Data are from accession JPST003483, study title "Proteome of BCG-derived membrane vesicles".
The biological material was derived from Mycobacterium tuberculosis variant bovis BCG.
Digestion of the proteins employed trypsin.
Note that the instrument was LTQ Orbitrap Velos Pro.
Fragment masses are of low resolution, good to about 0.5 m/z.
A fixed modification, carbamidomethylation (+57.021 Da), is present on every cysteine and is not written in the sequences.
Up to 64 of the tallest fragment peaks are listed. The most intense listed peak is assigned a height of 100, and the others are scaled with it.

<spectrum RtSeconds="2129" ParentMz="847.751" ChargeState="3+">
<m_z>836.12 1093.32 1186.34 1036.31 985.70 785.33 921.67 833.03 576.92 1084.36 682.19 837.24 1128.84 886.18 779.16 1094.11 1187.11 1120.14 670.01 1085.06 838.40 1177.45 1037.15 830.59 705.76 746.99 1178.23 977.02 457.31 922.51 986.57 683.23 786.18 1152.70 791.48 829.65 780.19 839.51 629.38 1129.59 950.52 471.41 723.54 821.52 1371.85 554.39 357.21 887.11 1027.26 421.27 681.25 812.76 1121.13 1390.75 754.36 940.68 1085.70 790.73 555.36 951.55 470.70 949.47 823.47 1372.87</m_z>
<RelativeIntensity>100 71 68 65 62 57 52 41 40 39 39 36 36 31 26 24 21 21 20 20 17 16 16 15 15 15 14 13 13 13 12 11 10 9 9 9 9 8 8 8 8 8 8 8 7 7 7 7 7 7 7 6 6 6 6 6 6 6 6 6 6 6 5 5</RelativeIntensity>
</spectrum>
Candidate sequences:
#1 GLDANTQATIFAWPDVPDGDGPRK: 0.99
Molecular formula: C112H169N31O37
Calculated monoisotopic mass: 2540.2296 Da
Share of listed intensity explained: 44%
Cleavages seen: 14 of 23
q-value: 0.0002
Residues whose order the peaks leave open: G1-L2, T6-Q7, T9-I10, P14-D15, P17-D18, G19-D20, G21-K24
Ion assignments: 357.21: b4 | 421.27: y8^2 | 457.31: y4 | 576.92: y11^2 | 629.38: y6 | 670.01: y12^2 | 705.76: y13^2 | 754.36: b8-NH3 | 779.16: y14^2 | 791.48: y22^3 | 823.47: y8-H2O | 886.18: y16^2 | 921.67: y17^2 | 940.68: y9 | 985.70: y18^2 or b19^2 | 1036.31: y19^2 | 1093.32: y20^2 | 1128.84: y21^2 | 1152.70: y11 | 1186.34: y22^2